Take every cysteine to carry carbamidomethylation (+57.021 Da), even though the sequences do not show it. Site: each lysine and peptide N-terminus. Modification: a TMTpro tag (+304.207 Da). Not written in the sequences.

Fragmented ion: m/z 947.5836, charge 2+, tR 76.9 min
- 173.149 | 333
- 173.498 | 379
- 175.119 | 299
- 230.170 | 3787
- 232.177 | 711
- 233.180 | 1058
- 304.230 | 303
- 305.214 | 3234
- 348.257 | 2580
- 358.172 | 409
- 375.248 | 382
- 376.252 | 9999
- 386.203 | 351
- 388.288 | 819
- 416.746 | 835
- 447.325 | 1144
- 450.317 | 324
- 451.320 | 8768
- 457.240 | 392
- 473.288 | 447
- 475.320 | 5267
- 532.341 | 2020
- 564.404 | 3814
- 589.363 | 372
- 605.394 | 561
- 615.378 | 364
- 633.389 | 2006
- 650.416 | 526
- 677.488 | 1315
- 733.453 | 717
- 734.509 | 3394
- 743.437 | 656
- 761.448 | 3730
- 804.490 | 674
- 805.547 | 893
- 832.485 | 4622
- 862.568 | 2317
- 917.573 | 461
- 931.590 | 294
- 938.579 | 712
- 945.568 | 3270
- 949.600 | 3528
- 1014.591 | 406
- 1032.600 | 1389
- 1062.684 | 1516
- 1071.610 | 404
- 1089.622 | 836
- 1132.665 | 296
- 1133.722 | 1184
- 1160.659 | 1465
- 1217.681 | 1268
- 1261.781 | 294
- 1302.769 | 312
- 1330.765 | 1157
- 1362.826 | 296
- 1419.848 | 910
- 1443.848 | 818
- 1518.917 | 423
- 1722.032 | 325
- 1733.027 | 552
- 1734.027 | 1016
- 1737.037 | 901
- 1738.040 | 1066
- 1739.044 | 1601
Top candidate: AVGTQALSGAGLLK [0.99]
Modified residues: only the fixed ones
Chemical formula: C72[13C]14H150N18[15N]4O24
Monoisotopic mass: 1893.1544 Da
Matched intensity: 83%
From protein: Sorting nexin-1 (Snx1, Q99N27)
Position in protein: 273-286
Species: Rattus norvegicus
Observed mass: 1893.153 Da
Labelled peaks: 451.320 -> y1; 564.404 -> y2; 677.488 -> y3; 734.509 -> y4; 805.547 -> y5; 862.568 -> y6; 949.600 -> y7; 1062.684 -> y8; 1133.722 -> y9; 1261.781 -> y10; 1362.826 -> y11; 1419.848 -> y12; 1518.917 -> y13; 376.252 -> b1; 475.320 -> b2; 532.341 -> b3; 633.389 -> b4; 761.448 -> b5; 832.485 -> b6; 945.568 -> b7; 1032.600 -> b8; 1089.622 -> b9; 1160.659 -> b10; 1217.681 -> b11; 1330.765 -> b12; 1443.848 -> b13; 931.590 -> y7-H2O; 615.378 -> b4-H2O; 743.437 -> b5-H2O; 1014.591 -> b8-H2O; 1071.610 -> b9-H2O; 348.257 -> a1; 447.325 -> a2; 605.394 -> a4; 733.453 -> a5; 804.490 -> a6; 917.573 -> a7; 1132.665 -> a10; 1302.769 -> a12; 938.579 -> precursor-H2O++; 358.172 -> internal GTQA; 386.203 -> internal VGTQ; 305.214 -> whole tag

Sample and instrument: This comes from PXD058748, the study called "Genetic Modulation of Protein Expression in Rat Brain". The sample was prepared from Rattus norvegicus. Conditions of this sample: material: whole brain. Protein cleavage by trypsin. The peptide ions were fragmented by HCD; the mass spectrometer was Orbitrap Fusion.